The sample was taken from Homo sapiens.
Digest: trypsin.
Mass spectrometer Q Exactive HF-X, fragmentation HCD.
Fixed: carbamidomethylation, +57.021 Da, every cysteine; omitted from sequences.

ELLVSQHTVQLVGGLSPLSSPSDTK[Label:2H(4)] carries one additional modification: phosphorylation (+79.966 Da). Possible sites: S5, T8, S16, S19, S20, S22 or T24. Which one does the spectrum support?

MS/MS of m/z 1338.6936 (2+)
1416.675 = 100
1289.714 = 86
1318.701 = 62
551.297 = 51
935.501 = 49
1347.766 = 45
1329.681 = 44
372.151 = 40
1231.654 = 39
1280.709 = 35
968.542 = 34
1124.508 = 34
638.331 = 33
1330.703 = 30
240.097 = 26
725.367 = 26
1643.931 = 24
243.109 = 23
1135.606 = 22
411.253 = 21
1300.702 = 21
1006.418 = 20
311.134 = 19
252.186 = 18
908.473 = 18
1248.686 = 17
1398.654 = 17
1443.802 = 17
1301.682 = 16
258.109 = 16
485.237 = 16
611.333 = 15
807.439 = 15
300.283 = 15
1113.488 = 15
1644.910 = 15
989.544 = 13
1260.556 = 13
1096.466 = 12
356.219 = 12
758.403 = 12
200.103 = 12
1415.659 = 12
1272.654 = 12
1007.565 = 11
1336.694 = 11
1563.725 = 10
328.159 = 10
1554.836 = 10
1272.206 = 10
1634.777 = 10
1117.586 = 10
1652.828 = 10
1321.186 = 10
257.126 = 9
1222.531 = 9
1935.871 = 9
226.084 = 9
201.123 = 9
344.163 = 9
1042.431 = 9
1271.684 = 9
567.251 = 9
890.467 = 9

site: S16 | peptide: ELLVSQHTVQLVGGLS[Phospho]PLSSPSDTK[Label:2H(4)]. Modification at S16 explains y_7 at 725.367 and y_9 at 935.501; modification at S19 does not. When tested against y_6 at 638.331, y_7 at 725.367 and y_9 at 935.501, the placement at S16 holds and the placement at S20 does not. A fit to y_5 at 551.297, y_6 at 638.331 and y_9 at 935.501 is obtained with S16 and not with S22.

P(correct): 99%
Labelled peaks: y_2 (252.186), y_5 (551.297), y_6 (638.331), y_7 (725.367), y_9 (935.501), b_3 (356.219), b_7 (807.439), b_8 (908.473), b_9 (1007.565), b_10 (1135.606), b_11 (1248.686), b_12 (1347.766), y_14-H3PO4 (1330.703), y_16-NH3 (1652.828), b_8-H2O (890.467), b_9-H2O (989.544), b_10-H2O (1117.586), b_11-NH3 (1231.654), b_14-H2O (1443.802), b_16-H3PO4 (1643.931), precursor-H3PO4^2+ (1289.714), precursor-H2O^2+ (1329.681), int. TV (201.123)